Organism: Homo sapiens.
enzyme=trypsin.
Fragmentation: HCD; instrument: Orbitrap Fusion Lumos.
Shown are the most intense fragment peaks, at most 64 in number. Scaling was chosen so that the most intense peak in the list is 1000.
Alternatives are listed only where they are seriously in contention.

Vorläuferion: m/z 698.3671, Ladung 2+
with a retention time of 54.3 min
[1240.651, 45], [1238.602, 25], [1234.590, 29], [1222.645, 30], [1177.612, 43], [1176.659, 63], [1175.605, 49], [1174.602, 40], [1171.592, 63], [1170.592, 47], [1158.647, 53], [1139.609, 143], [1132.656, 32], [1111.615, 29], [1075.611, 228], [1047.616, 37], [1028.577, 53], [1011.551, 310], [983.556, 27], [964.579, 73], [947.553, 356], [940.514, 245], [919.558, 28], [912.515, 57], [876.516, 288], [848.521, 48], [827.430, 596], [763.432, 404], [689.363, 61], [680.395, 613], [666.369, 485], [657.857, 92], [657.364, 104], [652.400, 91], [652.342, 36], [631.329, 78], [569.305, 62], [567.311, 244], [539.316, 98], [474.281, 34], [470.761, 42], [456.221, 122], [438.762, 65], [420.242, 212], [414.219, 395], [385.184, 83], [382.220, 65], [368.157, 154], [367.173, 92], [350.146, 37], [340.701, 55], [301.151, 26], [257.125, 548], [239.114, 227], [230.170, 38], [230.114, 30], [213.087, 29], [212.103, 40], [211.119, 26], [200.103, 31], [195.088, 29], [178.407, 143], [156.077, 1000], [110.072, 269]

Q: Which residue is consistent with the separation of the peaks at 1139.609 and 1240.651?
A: They sit 101.042 apart, and that matches threonine (T) (residue mass 101.048).

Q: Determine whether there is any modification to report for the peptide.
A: Modified: yes (a TMTpro tag on the N-terminus and oxidation on M4).

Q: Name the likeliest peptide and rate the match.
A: [TMTpro]-DFLM[Oxidation]LAQTH (0.99)

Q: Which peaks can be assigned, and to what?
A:
* 156.077 = y1 +H
* 257.125 = y2 +T
* 385.184 = y3 +Q
* 456.221 = y4 +A
* 569.305 = y5 +L
* 420.242 = b1 +[TMTpro]-D
* 567.311 = b2 +F
* 680.395 = b3 +L
* 827.430 = b4 +M[Oxidation]
* 940.514 = b5 +L
* 1011.551 = b6 +A
* 1139.609 = b7 +Q
* 1240.651 = b8 +T
* 239.114 = y2-H2O
* 367.173 = y3-H2O
* 368.157 = y3-NH3
* 652.342 = y6-CH4SO
* 763.432 = b4-CH4SO
* 876.516 = b5-CH4SO
* 947.553 = b6-CH4SO
* 1075.611 = b7-CH4SO
* 1176.659 = b8-CH4SO
* 1222.645 = b8-H2O
* 539.316 = a2
* 652.400 = a3
* 912.515 = a5
* 983.556 = a6
* 1111.615 = a7
* 666.369 = parent-CH4SO^2+
* 689.363 = parent-H2O^2+
* 200.103 = internal AQ
* 212.103 = internal QT-H2O
* 230.114 = internal QT
* 301.151 = internal AQT
* 110.072 = immonium H

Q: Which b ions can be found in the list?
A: b1, b2, b3, b4, b5, b6, b7 and b8.

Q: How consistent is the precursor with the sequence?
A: From the calculated m/z, 698.3667, an error of +0.6 ppm follows.

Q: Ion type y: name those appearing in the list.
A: y1, y2, y3, y4 and y5.